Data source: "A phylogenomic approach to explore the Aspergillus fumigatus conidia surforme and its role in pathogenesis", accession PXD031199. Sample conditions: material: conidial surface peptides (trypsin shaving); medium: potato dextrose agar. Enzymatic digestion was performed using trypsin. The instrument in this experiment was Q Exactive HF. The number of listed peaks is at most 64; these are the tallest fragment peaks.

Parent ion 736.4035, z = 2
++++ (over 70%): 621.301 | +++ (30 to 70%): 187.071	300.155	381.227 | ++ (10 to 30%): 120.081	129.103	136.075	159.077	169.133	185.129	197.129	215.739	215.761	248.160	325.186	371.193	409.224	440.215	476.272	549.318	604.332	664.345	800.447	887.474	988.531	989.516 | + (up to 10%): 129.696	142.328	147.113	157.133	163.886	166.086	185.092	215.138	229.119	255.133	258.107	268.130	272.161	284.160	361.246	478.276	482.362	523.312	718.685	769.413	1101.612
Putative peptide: DALALTSPVQDLTK, firm, 99%
Formula: C64H110N16O23 | Monoisotopic mass: 1470.7930 Da | Precursor mass error: -0.4 ppm | Bonds covered: 12 of 13 | Residues the ladder does not order: D1-A2
Peaks accounted for: y1+ 147.113, y2+ 248.160, y3+ 361.246, y4+ 476.272, y5+ 604.332, y7+ 800.447, y8+ 887.474, y9+ 988.531, y10+ 1101.612, b2+ 187.071, b3+ 300.155, b4+ 371.193, b8+ 769.413, y1-H2O+ 129.103, a2+ 159.077, a3+ 272.161, internal-SPV 284.160, internal-PVQ 325.186, internal-PVQD 440.215